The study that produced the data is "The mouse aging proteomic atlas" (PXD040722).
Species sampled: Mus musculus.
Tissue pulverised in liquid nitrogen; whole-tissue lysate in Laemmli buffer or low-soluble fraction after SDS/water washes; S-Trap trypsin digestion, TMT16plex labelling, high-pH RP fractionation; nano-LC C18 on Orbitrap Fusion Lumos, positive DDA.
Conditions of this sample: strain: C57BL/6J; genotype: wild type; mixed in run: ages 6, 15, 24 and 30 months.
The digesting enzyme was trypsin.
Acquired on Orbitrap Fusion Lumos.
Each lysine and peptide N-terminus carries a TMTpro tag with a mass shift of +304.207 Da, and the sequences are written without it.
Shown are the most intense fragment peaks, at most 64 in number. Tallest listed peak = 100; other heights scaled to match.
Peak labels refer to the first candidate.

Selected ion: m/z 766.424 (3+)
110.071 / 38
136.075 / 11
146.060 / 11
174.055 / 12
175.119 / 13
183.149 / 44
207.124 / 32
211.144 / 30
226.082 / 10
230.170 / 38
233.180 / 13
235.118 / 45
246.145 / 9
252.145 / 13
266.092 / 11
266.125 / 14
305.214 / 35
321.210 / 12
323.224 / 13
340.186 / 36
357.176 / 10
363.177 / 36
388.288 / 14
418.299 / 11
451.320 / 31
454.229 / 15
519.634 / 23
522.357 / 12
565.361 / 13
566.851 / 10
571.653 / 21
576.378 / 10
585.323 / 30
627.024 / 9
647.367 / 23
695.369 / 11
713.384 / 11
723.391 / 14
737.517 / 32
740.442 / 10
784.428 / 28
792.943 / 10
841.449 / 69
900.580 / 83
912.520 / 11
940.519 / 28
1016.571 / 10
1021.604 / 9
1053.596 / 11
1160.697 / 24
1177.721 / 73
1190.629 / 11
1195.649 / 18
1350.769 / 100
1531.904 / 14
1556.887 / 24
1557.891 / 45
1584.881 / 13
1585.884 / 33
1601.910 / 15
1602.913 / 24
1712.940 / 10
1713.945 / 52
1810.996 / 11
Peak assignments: 110.071 H immonium, 136.075 Y immonium, 246.145 y2+, 305.214 cleaved tag, 340.186 PIE internal, 357.176 y3-H2O+, 363.177 PHQ internal, 454.229 PIEN internal, 585.323 y5+, 695.369 y6-H2O+, 713.384 y6+, 737.517 b1+, 784.428 b7-NH3++, 792.943 b7++, 900.580 b2+, 1160.697 b4+, 1350.769 b5+, 1556.887 a7+, 1584.881 b7+, 1712.940 b8+
Leading candidate: KYPYW(kyn)PHQPIENL 90%
Modified residues: oxidation to kynurenine on W5 | Calculated mass: 2296.2501 Da | Matched intensity: 37% | Protein: ATP synthase peripheral stalk subunit d, mitochondrial (Atp5pd, Q9DCX2) | Species: Mus musculus | Order not fixed by the main ion series: P3-Y4, P6-H7, P9-E11, N12-L13